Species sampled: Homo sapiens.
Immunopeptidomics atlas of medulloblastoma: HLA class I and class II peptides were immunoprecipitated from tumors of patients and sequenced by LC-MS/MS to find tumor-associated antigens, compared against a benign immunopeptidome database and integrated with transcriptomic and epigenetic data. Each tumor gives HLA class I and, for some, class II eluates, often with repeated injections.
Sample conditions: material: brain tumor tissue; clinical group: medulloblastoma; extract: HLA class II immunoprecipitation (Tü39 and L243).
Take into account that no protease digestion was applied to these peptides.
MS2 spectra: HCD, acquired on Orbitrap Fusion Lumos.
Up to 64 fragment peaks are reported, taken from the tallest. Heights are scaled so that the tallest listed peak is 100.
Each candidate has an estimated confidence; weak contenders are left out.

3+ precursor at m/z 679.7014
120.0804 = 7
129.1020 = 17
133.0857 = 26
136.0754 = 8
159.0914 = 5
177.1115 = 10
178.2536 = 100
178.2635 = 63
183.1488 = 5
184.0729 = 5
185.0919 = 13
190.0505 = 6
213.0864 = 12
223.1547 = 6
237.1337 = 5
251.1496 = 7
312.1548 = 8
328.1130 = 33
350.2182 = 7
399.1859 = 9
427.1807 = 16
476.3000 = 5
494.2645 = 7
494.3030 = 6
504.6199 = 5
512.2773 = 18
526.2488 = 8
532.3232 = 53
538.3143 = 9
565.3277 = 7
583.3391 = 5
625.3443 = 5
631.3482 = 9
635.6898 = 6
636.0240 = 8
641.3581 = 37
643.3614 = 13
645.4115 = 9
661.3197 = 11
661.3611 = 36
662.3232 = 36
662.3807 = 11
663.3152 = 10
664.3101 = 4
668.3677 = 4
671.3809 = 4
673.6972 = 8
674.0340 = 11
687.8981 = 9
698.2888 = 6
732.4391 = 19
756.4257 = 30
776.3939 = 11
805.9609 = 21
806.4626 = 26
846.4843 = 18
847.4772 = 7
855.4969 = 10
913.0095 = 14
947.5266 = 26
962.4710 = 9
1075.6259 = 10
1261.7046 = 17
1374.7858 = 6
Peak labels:
532.3232,y4
645.4115,y5
732.4391,y6
846.4843,y7
947.5266,y8
1075.6259,y9
538.3143,y9++
1261.7046,y10
631.3482,y10++
1374.7858,y11
687.8981,y11++
756.4257,y12++
805.9609,y13++
855.4969,y14++
913.0095,y15++
641.3581,y16+++
213.0864,b2
328.1130,b3
427.1807,b4
526.2488,b5
663.3152,b6
776.3939,b7
962.4710,b8
185.0919,a2
399.1859,a4
673.6972,prec-H2O+++
223.1547,int. HI-CO
237.1337,int. VH
251.1496,int. HI
312.1548,int. PDV
350.2182,int. VHI
565.3277,int. HIWK
661.3611,int. PDVVHI
120.0804,imm(F)
159.0914,imm(W)
674.0340,prec-H2O+++ iso1
806.4626,y13++ iso1
Peptide call: DPDVVHIWKTNSLPLRF
Match probability: 99%
Formula: C95H145N25O25 | Theoretical neutral mass: 2036.0843 Da | Mass error: -1.0 ppm | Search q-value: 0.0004 | Protein: Plexin-C1 (PLXNC1, O60486)